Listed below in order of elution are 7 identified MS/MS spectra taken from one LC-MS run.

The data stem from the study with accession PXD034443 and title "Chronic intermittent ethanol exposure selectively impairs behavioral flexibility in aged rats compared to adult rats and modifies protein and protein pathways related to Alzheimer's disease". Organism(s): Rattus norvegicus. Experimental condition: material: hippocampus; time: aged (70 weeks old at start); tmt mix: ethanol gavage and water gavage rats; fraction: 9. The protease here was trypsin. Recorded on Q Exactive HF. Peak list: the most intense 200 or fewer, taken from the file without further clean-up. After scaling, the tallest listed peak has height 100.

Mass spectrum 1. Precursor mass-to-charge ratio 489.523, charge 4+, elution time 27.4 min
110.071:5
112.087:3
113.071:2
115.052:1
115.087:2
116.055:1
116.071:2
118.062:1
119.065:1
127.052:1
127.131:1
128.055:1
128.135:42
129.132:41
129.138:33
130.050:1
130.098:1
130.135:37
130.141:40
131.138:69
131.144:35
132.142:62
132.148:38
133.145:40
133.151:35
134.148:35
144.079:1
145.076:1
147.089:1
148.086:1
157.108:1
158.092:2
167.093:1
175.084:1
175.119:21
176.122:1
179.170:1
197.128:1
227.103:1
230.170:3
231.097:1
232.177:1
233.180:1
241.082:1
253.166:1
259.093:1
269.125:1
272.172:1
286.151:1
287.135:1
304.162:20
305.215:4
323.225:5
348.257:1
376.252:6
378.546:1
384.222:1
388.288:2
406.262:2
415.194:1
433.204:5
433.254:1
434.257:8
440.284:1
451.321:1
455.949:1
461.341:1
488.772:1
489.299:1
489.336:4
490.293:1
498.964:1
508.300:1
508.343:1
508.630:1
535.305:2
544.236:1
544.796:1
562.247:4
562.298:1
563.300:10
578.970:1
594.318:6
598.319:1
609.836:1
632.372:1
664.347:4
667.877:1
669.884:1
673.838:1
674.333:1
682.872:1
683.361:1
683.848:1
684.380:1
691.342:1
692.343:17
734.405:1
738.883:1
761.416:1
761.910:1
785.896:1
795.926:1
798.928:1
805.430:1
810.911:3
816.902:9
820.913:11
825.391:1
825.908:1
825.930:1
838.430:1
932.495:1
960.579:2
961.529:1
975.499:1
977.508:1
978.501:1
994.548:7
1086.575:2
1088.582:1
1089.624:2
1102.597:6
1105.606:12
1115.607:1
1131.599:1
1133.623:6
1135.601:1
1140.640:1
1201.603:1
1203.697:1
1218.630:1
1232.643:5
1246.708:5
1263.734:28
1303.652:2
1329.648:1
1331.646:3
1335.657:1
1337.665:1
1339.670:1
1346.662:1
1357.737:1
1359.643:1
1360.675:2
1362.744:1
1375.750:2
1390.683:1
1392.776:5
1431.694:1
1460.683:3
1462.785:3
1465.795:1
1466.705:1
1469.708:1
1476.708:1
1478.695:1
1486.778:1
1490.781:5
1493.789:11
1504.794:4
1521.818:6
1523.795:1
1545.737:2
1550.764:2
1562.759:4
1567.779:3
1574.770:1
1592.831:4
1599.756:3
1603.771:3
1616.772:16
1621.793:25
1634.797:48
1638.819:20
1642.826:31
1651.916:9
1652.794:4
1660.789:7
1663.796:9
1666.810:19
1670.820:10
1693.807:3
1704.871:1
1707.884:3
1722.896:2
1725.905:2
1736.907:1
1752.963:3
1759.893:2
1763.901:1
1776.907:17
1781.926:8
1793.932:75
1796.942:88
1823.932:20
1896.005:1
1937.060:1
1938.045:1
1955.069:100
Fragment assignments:
175.119: y1 +R
304.162: y2 +E
433.204: y3 +E
562.247: y4 +E
994.548: y5 +K(tmtpro)
384.222: y6 3+ +R
1263.734: y7 +L
632.372: y7 2+
1392.776: y8 +E
1521.818: y9 +E
761.416: y9 2+
434.257: b1 +(tmtpro)-E
563.300: b2 +E
692.343: b3 +E
805.430: b4 +L
961.529: b5 +R
508.300: b7 3+ +K(tmtpro)E
1651.916: b8 +E
594.318: b9 3+ +E
157.108: y1-H2O
158.092: y1-NH3
286.151: y2-H2O
287.135: y2-NH3
415.194: y3-H2O
544.236: y4-H2O
1133.623: y6-NH3
1246.708: y7-NH3
1375.750: y8-NH3
1504.794: y9-NH3
674.333: b3-H2O
406.262: a1
535.305: a2
664.347: a3
1955.069: parent
112.087: immonium R-NH3
305.215: tag ion
127.131: tag reporter
128.135: tag reporter
129.132: tag reporter
129.138: tag reporter
130.135: tag reporter
130.141: tag reporter
131.138: tag reporter
131.144: tag reporter
132.142: tag reporter
132.148: tag reporter
133.145: tag reporter
133.151: tag reporter
134.148: tag reporter
176.122: y1 isotope
508.630: b7 3+ isotope
761.910: y9 2+ isotope
Rank 1: (tmtpro)-EEELRK(tmtpro)EEER [0.99]
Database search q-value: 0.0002

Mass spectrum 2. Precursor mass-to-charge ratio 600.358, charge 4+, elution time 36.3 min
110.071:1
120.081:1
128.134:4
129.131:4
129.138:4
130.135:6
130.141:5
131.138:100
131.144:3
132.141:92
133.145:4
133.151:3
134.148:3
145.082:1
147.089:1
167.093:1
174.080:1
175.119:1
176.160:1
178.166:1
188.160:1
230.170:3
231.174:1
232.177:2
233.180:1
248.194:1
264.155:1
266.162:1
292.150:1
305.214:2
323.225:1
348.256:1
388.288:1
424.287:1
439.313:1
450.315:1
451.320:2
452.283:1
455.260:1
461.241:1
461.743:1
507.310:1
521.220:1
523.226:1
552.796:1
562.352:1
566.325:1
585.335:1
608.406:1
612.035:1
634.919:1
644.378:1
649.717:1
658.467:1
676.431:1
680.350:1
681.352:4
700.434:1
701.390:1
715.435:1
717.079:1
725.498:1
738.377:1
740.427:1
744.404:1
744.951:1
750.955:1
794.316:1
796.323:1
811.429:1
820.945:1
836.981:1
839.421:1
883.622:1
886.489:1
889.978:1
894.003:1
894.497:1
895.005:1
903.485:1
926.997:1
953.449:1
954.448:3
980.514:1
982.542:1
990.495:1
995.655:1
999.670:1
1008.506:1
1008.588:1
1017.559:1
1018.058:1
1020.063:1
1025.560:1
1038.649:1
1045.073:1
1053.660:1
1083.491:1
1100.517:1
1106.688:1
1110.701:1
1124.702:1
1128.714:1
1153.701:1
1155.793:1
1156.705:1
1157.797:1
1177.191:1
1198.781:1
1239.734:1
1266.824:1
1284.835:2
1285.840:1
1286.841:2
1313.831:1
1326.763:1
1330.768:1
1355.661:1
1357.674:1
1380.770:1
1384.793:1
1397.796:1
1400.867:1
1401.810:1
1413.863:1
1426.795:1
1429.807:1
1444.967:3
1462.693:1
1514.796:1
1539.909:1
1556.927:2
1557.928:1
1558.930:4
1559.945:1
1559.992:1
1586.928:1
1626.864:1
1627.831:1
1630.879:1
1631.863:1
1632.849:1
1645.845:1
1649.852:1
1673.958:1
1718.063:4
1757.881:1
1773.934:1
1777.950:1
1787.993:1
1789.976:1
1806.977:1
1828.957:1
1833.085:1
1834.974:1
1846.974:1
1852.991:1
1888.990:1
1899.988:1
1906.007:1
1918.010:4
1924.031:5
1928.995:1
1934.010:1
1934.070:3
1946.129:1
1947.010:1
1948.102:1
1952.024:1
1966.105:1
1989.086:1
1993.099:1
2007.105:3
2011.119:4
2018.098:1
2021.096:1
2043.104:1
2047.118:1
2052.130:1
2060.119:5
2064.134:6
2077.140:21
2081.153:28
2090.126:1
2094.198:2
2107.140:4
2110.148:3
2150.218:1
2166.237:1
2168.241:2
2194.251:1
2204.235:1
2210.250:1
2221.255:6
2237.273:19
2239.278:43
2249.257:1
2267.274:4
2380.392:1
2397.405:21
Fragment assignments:
451.320: y1 +K(tmtpro)
883.622: y2 +K(tmtpro)
658.467: y3 2+ +K(tmtpro)
439.313: y3 3+
1444.967: y4 +E
1559.992: y5 +D
1718.063: y7 +GT
1833.085: y8 +D
649.717: y9 3+ +N
452.283: b1 +(tmtpro)-F
566.325: b2 +N
681.352: b3 +D
738.377: b4 +G
839.421: b5 +T
954.448: b6 +D
1083.491: b7 +E
1948.102: b9 +K(tmtpro)K(tmtpro)
424.287: a1
811.429: a5
120.081: immonium F
305.214: tag ion
128.134: tag reporter
129.131: tag reporter
129.138: tag reporter
130.135: tag reporter
130.141: tag reporter
131.138: tag reporter
131.144: tag reporter
132.141: tag reporter
133.145: tag reporter
133.151: tag reporter
134.148: tag reporter
Rank 1: (tmtpro)-FNDGTDEK(tmtpro)K(tmtpro)K(tmtpro) [0.90]
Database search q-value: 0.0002

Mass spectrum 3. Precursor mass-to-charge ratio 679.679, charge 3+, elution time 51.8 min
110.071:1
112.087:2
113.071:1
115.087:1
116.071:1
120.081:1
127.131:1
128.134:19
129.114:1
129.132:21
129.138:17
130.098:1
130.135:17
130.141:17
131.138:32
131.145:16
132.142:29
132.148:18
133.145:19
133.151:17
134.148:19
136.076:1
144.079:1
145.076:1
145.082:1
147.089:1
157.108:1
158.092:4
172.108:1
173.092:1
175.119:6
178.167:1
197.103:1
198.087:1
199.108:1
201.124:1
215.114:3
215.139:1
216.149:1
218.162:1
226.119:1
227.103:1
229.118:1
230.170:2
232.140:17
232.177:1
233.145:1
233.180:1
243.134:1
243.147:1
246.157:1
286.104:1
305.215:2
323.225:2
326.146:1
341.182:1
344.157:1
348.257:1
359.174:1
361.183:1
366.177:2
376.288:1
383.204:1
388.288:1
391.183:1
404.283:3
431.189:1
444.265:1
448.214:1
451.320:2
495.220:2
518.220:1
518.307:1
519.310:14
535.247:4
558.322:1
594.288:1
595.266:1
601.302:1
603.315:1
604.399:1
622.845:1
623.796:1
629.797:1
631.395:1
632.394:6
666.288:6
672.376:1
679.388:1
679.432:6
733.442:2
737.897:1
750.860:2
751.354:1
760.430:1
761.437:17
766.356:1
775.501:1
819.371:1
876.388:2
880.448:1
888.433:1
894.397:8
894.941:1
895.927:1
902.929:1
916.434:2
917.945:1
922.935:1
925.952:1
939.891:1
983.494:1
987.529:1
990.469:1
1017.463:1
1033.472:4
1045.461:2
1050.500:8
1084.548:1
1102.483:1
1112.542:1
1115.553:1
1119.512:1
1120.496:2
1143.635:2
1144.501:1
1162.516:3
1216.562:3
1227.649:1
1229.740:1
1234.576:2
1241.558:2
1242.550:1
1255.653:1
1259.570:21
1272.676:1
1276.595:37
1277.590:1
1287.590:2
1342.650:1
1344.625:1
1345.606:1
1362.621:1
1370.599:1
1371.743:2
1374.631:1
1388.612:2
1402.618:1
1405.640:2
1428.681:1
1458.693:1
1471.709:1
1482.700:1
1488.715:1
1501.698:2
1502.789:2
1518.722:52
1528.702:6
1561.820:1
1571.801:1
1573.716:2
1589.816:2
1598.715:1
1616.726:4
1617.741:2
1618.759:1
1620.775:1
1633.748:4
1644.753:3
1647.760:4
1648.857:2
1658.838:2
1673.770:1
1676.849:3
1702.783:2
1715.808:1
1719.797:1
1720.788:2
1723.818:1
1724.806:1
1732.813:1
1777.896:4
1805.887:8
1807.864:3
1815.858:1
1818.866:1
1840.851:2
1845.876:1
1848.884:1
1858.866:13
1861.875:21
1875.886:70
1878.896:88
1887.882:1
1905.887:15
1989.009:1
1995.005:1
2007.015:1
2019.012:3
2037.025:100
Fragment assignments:
175.119: y1 +R
232.140: y2 +G
361.183: y3 +E
448.214: y4 +S
535.247: y5 +S
666.288: y6 +M
894.397: y8 +EV
1050.500: y9 +R
1276.595: y11 +PE
1405.640: y12 +E
1518.722: y13 +L
1633.748: y14 +D
404.283: b1 +(tmtpro)-V
519.310: b2 +D
632.394: b3 +L
761.437: b4 +E
987.529: b6 +PE
1143.635: b7 +R
1272.676: b8 +E
1371.743: b9 +V
1502.789: b10 +M
1589.816: b11 +S
1676.849: b12 +S
1805.887: b13 +E
157.108: y1-H2O
158.092: y1-NH3
215.114: y2-NH3
344.157: y3-NH3
431.189: y4-NH3
518.220: y5-NH3
876.388: y8-H2O
1033.472: y9-NH3
1162.516: y10-NH3
1259.570: y11-NH3
629.797: y11-H2O 2+
1388.612: y12-NH3
1501.698: y13-NH3
750.860: y13-H2O 2+
1616.726: y14-NH3
1255.653: b8-NH3
1571.801: b11-H2O
1658.838: b12-H2O
894.941: b13-NH3 2+
1845.876: b14-NH3
376.288: a1
604.399: a3
733.442: a4
1561.820: a11
1648.857: a12
1777.896: a13
2037.025: parent
383.204: int PER
112.087: immonium R-NH3
129.114: immonium R
305.215: tag ion
127.131: tag reporter
128.134: tag reporter
129.132: tag reporter
129.138: tag reporter
130.135: tag reporter
130.141: tag reporter
131.138: tag reporter
131.145: tag reporter
132.142: tag reporter
132.148: tag reporter
133.145: tag reporter
133.151: tag reporter
134.148: tag reporter
233.145: y2 isotope
1277.590: y11 isotope
1617.741: y14-NH3 isotope
Rank 1: (tmtpro)-VDLEPEREVMSSEGR [0.99]
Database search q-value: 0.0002

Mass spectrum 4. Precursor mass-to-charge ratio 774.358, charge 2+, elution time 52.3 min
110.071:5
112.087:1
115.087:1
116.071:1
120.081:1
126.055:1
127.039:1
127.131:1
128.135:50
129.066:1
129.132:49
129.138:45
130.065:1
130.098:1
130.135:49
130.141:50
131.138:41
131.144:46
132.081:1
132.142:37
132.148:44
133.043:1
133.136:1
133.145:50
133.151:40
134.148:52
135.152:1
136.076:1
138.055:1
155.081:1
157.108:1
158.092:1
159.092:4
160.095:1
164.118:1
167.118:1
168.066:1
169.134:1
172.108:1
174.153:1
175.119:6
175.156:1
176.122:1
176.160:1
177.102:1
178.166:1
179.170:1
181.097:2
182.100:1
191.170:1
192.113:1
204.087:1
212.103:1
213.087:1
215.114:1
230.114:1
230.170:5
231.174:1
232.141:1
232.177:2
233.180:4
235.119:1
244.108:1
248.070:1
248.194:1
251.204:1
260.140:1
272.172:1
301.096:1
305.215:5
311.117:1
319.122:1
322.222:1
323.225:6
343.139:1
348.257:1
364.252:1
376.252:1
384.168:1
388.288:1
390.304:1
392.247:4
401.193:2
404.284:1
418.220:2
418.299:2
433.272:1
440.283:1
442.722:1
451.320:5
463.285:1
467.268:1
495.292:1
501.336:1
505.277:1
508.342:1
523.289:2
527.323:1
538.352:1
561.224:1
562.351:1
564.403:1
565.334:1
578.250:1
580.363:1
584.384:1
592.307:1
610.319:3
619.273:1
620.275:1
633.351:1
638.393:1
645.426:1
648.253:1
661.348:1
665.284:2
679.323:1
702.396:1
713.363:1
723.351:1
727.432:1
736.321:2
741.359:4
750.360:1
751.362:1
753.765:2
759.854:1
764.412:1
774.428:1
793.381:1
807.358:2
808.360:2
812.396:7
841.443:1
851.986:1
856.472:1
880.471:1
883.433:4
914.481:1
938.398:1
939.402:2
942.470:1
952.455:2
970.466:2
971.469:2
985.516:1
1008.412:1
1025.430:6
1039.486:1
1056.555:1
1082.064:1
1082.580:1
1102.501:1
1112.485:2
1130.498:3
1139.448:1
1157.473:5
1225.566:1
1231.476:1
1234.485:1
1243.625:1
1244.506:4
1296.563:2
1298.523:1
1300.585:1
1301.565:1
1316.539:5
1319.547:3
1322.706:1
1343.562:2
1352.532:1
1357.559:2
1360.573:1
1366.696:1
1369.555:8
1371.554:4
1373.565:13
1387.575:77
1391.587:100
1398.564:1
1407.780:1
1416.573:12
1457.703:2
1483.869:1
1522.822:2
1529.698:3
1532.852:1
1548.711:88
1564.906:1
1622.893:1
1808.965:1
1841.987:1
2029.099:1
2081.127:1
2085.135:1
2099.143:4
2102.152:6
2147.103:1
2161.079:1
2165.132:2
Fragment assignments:
175.119: y1 +R
232.141: y2 +G
418.220: y3 +W
578.250: y4 +C(cam)
665.284: y5 +S
736.321: y6 +A
807.358: y7 +A
938.398: y8 +M
1025.430: y9 +S
392.247: b1 +(tmtpro)-S
523.289: b2 +M
610.319: b3 +S
741.359: b4 +M
812.396: b5 +A
883.433: b6 +A
970.466: b7 +S
1130.498: b8 +C(cam)
157.108: y1-H2O
158.092: y1-NH3
215.114: y2-NH3
401.193: y3-NH3
561.224: y4-NH3
648.253: y5-NH3
1008.412: y9-NH3
1139.448: y10-NH3
505.277: b2-H2O
592.307: b3-H2O
723.351: b4-H2O
952.455: b7-H2O
1112.485: b8-H2O
364.252: a1
495.292: a2
713.363: a4
942.470: a7
1102.501: a8
112.087: immonium R-NH3
133.043: immonium C(cam)
159.092: immonium W
305.215: tag ion
127.131: tag reporter
128.135: tag reporter
129.132: tag reporter
129.138: tag reporter
130.135: tag reporter
130.141: tag reporter
131.138: tag reporter
131.144: tag reporter
132.142: tag reporter
132.148: tag reporter
133.136: tag reporter
133.145: tag reporter
133.151: tag reporter
134.148: tag reporter
135.152: tag reporter
160.095: immonium W isotope
176.122: y1 isotope
971.469: b7 isotope
Rank 1: (tmtpro)-SMSMAASC(cam)WGR [0.90]
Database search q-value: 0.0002

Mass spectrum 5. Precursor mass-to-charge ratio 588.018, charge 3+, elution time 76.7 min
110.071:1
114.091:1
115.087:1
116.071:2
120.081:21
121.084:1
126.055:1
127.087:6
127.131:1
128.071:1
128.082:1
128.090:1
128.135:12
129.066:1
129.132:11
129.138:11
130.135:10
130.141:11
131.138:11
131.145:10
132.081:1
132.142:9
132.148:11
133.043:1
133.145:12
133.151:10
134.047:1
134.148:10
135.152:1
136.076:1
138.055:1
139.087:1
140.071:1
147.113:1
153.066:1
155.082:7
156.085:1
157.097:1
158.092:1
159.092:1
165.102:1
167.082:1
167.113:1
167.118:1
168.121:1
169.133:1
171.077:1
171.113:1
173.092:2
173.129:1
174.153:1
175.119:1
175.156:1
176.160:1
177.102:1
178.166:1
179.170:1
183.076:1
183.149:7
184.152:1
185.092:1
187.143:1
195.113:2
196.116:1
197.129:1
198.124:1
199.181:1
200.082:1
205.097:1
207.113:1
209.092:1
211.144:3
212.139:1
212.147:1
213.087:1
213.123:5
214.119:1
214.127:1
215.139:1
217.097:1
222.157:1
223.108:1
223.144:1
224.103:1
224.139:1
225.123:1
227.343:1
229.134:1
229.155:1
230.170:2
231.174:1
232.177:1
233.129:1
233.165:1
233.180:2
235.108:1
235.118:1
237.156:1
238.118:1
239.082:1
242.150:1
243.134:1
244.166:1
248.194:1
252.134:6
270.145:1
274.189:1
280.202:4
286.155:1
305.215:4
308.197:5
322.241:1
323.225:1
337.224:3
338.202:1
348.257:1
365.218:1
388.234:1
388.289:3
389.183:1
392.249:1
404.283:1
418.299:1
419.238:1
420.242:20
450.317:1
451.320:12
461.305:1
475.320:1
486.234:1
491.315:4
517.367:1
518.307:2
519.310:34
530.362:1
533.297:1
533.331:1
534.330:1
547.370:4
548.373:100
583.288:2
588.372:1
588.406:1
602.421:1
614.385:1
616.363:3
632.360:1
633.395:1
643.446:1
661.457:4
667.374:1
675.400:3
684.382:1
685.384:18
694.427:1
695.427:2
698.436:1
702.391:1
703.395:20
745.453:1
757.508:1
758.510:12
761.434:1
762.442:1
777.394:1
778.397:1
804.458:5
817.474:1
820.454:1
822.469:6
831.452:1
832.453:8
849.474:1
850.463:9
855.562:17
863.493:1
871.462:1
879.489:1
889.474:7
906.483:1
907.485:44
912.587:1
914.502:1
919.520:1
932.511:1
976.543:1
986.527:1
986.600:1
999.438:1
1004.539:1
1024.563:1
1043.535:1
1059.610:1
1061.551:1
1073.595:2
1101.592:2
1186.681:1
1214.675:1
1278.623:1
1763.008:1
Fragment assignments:
451.320: y1 +K(tmtpro)
548.373: y2 +P
661.457: y3 +I
758.510: y4 +P
855.562: y5 +P
912.587: y6 +G
420.242: b1 +(tmtpro)-D
519.310: b2 +V
616.363: b3 +P
703.395: b4 +S
850.463: b5 +F
907.485: b6 +G
1004.539: b7 +P
1101.592: b8 +P
1214.675: b9 +I
530.362: y2-H2O
643.446: y3-H2O
685.384: b4-H2O
832.453: b5-H2O
889.474: b6-H2O
986.527: b7-H2O
392.249: a1
491.315: a2
675.400: a4
822.469: a5
879.489: a6
976.543: a7
1073.595: a8
1186.681: a9
127.087: int GP-CO
155.082: int GP
157.097: int PS-CO
167.082: int PS-H2O
167.118: int PP-CO
169.133: int VP-CO
177.102: int FG-CO
183.149: int PI-CO
185.092: int PS
195.113: int PP
197.129: int VP
205.097: int FG
207.113: int SF-CO
211.144: int PI
217.097: int SF-H2O
235.108: int SF
252.134: int GPP
308.197: int PPI
365.218: int GPPI
389.183: int PSFG
486.234: int PSFGP
583.288: int PSFGPP
120.081: immonium F
305.215: tag ion
127.131: tag reporter
128.135: tag reporter
129.132: tag reporter
129.138: tag reporter
130.135: tag reporter
130.141: tag reporter
131.138: tag reporter
131.145: tag reporter
132.142: tag reporter
132.148: tag reporter
133.145: tag reporter
133.151: tag reporter
134.148: tag reporter
135.152: tag reporter
121.084: immonium F isotope
156.085: int GP isotope
168.121: int PP-CO isotope
184.152: int PI-CO isotope
196.116: int PP isotope
212.147: int PI isotope
Rank 1: (tmtpro)-DVPSFGPPIPK(tmtpro) [0.99]
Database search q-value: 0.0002

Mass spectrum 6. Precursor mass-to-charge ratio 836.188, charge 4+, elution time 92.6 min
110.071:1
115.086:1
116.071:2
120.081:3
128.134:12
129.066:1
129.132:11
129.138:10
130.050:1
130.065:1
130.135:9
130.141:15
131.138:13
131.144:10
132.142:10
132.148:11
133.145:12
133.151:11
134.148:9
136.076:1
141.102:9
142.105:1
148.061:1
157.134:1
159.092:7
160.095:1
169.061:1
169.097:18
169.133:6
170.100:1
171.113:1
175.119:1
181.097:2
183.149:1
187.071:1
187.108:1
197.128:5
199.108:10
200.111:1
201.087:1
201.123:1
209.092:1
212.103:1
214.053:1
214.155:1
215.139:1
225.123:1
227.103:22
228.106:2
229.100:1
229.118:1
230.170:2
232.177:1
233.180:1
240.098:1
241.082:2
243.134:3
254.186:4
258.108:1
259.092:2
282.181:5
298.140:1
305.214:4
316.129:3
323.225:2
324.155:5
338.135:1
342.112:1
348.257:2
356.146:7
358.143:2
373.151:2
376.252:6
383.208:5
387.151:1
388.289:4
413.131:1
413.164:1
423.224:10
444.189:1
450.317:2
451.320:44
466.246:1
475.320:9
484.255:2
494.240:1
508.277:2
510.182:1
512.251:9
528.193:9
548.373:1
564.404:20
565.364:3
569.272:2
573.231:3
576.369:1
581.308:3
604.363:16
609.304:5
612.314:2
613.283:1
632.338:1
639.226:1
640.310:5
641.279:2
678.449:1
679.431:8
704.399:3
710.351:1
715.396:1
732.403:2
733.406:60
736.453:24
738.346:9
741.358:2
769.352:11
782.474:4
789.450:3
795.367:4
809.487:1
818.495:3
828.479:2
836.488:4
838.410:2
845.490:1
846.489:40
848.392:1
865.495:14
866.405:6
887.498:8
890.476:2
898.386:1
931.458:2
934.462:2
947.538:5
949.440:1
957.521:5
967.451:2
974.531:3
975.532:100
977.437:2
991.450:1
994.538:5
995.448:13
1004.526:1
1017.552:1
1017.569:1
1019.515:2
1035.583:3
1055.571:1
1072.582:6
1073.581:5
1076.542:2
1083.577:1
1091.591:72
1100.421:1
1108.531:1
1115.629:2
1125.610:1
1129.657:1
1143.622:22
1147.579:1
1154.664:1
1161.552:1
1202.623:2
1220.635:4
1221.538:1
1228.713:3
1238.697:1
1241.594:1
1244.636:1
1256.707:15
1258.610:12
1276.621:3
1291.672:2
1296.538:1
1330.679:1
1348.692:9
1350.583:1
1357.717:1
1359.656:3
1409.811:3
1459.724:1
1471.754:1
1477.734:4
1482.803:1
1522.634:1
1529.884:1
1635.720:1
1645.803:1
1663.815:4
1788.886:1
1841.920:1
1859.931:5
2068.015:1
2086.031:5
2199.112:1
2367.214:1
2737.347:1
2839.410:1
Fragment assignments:
451.320: y1 +K(tmtpro)
564.404: y2 +I
679.431: y3 +D
736.453: y4 +G
865.495: y5 +E
994.538: y6 +E
1091.591: y7 +P
1220.635: y8 +E
1291.672: y9 +A
1348.692: y10 +G
1477.734: y11 +E
1663.815: y12 +W
1859.931: y14 +PV
2086.031: y16 +PE
2199.112: y17 +I
2367.214: y19 +PA
376.252: b1 +(tmtpro)-A
475.320: b2 +V
604.363: b3 +E
733.406: b4 +E
846.489: b5 +L
975.532: b6 +E
1072.582: b7 +P
1143.622: b8 +A
1256.707: b9 +I
1482.803: b11 +PE
1202.623: y8-H2O
1330.679: y10-H2O
1459.724: y11-H2O
1645.803: y12-H2O
1841.920: y14-H2O
2068.015: y16-H2O
715.396: b4-H2O
828.479: b5-H2O
957.521: b6-H2O
1125.610: b8-H2O
1238.697: b9-H2O
348.257: a1
576.369: a3
818.495: a5
947.538: a6
1115.629: a8
1228.713: a9
129.066: int GA
141.102: int PA-CO
169.061: int EG-H2O
169.097: int PA
169.133: int PV-CO
187.071: int EG
197.128: int PV
199.108: int EP-CO
201.087: int AE
201.123: int VE-CO
209.092: int EP-H2O
215.139: int EL-CO
225.123: int EL-H2O
227.103: int EP
229.118: int VE
240.098: int EGA-H2O
241.082: int EE-H2O
243.134: int EL
258.108: int EGA
259.092: int EE
282.181: int PAI
298.140: int EPA
316.129: int WE
324.155: int PEP
338.135: int EPE-H2O
356.146: int EPE
373.151: int WEG
383.208: int PVW
387.151: int EGAE
413.164: int PEEG
423.224: int PEPV
444.189: int WEGA
508.277: int PAIPE
512.251: int EPVW
528.193: int PEEGD
569.272: int PVWEG
609.304: int PEPVW
640.310: int PVWEGA
641.279: int PEEGDI
738.346: int PEPVWE
159.092: immonium W
305.214: tag ion
128.134: tag reporter
129.132: tag reporter
129.138: tag reporter
130.135: tag reporter
130.141: tag reporter
131.138: tag reporter
131.144: tag reporter
132.142: tag reporter
132.148: tag reporter
133.145: tag reporter
133.151: tag reporter
134.148: tag reporter
142.105: int PA-CO isotope
160.095: immonium W isotope
170.100: int PA isotope
200.111: int EP-CO isotope
228.106: int EP isotope
1073.581: b7 isotope
Rank 1: (tmtpro)-AVEELEPAIPEPVWEGAEPEEGDIK(tmtpro) [0.99]
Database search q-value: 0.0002

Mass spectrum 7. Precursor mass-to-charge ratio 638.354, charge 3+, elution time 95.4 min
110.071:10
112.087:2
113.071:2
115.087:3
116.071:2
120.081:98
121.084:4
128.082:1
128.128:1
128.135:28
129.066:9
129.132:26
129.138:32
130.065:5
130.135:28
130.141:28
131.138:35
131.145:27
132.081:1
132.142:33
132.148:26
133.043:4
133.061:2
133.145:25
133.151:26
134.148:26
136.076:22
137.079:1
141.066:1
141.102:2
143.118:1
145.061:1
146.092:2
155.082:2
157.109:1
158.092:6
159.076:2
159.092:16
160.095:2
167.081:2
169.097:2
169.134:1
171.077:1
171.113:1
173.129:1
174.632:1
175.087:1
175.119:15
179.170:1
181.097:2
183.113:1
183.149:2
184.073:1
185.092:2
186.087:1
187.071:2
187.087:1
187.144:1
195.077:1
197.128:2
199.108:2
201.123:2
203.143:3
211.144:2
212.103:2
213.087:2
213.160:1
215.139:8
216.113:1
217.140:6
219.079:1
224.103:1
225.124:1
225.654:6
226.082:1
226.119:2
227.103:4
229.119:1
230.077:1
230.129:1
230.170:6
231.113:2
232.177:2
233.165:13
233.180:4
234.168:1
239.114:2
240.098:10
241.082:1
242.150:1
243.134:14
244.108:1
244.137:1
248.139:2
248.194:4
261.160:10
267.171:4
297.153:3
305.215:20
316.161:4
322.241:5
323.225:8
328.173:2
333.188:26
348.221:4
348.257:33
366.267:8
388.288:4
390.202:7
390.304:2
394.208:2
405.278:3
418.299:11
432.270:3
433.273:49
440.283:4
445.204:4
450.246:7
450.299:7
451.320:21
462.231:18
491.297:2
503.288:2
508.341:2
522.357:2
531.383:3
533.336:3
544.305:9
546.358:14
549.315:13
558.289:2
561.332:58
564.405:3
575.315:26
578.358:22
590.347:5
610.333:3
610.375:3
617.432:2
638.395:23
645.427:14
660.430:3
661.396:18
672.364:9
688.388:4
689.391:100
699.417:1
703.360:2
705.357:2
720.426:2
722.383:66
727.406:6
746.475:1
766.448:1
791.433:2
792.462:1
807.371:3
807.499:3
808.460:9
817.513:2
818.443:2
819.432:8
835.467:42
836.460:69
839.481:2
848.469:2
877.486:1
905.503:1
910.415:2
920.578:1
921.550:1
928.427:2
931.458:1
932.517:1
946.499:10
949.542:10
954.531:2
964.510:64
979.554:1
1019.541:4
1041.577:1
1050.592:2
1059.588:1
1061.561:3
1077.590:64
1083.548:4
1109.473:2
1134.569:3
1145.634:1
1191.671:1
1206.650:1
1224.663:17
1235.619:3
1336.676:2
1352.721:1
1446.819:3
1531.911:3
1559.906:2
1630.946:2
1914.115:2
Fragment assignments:
175.119: y1 +R
333.188: y3 +GT
462.231: y4 +E
575.315: y5 +L
722.383: y6 +F
835.467: y7 +I
964.510: y8 +E
1077.590: y9 +L
1224.663: y10 +F
1352.721: y11 +Q
433.273: b1 +(tmtpro)-Q
561.332: b2 +Q
689.391: b3 +Q
836.460: b4 +F
949.542: b5 +L
1191.671: b7 +EI
157.109: y1-H2O
158.092: y1-NH3
316.161: y3-NH3
445.204: y4-NH3
558.289: y5-NH3
705.357: y6-NH3
946.499: y8-H2O
1059.588: y9-H2O
1206.650: y10-H2O
544.305: b2-NH3
672.364: b3-NH3
818.443: b4-H2O
819.432: b4-NH3
932.517: b5-NH3
1061.561: b6-NH3
405.278: a1
533.336: a2
661.396: a3
808.460: a4
921.550: a5
141.066: int GT-H2O
159.076: int GT
187.071: int EG
215.139: int LE-CO
225.124: int LE-H2O
233.165: int FL-CO
243.134: int LE
261.160: int FL
390.202: int FLE
503.288: int FLEI
112.087: immonium R-NH3
120.081: immonium F
305.215: tag ion
128.128: tag reporter
128.135: tag reporter
129.132: tag reporter
129.138: tag reporter
130.135: tag reporter
130.141: tag reporter
131.138: tag reporter
131.145: tag reporter
132.142: tag reporter
132.148: tag reporter
133.145: tag reporter
133.151: tag reporter
134.148: tag reporter
121.084: immonium F isotope
234.168: int FL-CO isotope
244.137: int LE isotope
Rank 1: (tmtpro)-QQQFLEIFLEGTR [0.99]
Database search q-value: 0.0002